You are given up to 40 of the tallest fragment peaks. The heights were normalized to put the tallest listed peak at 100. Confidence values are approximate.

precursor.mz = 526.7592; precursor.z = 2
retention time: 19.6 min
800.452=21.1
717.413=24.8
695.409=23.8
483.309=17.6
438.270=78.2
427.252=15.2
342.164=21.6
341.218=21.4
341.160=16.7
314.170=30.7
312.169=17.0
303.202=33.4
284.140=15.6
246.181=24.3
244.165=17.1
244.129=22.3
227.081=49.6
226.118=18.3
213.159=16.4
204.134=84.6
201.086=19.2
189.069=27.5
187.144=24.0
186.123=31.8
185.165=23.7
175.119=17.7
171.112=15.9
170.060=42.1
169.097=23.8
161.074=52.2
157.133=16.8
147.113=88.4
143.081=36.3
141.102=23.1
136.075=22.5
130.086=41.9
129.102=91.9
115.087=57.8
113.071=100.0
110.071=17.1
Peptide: GMM(ox)TEQIVK
Confidence: 99%
Modifications: oxidation on M3
Explained intensity: 31%
Backbone bonds with an ion: 5 of 8
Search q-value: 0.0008
From protein: Succinate dehydrogenase [ubiquinone] iron-sulfur subunit, mitochondrial (PCOR1329_LOCUS48411, A0ABN9UGU4)
Residues: 281-289
Measured neutral mass: 1051.504 Da
Order not fixed by the main ion series: G1-M2, T4-E5, Q6-I7
Peak annotations:
y1-H2O 129.10
y1-NH3 130.09
y1 147.11
a2 161.07
b2 189.07
y4^2 244.17
y2 246.18
internal-QIV 341.22
y6 717.41
y7-CH4SO 800.45

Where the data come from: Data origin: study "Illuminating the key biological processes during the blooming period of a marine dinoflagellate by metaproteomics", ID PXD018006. The sample analysed here came from Prorocentrum donghaiense. Experimental condition: material: cells (field phytoplankton); setting: coastal sea, dinoflagellate bloom area; extract: tryptic peptides, high-pH reversed-phase fraction. Proteolysis: trypsin. The spectra come from Q Exactive HF, and fragmentation was by HCD.